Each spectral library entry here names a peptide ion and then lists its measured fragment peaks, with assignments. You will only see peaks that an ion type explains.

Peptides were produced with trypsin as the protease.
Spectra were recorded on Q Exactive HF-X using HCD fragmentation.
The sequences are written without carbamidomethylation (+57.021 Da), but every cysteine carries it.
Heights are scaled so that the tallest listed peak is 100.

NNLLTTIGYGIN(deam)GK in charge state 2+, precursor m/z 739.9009
BEGIN PEAKS
129.10;7.8 <y1-H2O>
147.11;7.4 <y1>
201.10;6.1 <a2>
204.14;15.9 <y2>
212.07;16.9 <b2-NH3>
215.14;43.0 <LT internal>
229.10;100.0 <b2>
229.12;9.1 <IN(deam) internal>
314.18;11.1 <a3>
319.17;35.3 <y3>
325.15;13.3 <b3-NH3>
342.18;79.0 <b3>
455.27;8.1 <b4>
489.27;18.3 <y5>
652.34;7.8 <y6>
709.36;31.9 <y7>
822.44;12.5 <y8>
923.50;18.1 <y9>
1024.55;37.8 <y10>
1137.63;22.0 <y11>
END PEAKS
ID confidence: highly likely, 90%

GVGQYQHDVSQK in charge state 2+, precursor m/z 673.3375
BEGIN PEAKS
101.07;7.9 <immonium Q>
129.10;100.0 <a2>
130.09;18.9 <y1-NH3>
147.11;40.3 <y1>
157.10;38.2 <b2>
186.09;22.5 <GQ internal>
216.10;8.6 <SQ internal>
257.16;8.6 <y2-H2O>
258.15;13.1 <y2-NH3>
275.18;8.9 <y2>
342.18;10.5 <b4>
362.21;40.2 <y3>
461.28;21.1 <y4>
502.75;9.9 <y8^2>
558.27;9.5 <y9-NH3^2>
576.31;18.4 <y5>
586.78;12.8 <y10-NH3^2>
595.29;67.3 <y10^2>
664.83;20.8 <precursor-NH3^2>
713.37;33.6 <y6>
824.41;12.5 <y7-NH3>
841.43;19.6 <y7>
885.40;16.5 <b8>
984.47;16.5 <b9>
1004.49;41.3 <y8>
1071.50;10.3 <b10>
1189.58;19.6 <y10>
1199.55;9.2 <b11>
END PEAKS
ID confidence: almost certain, 99%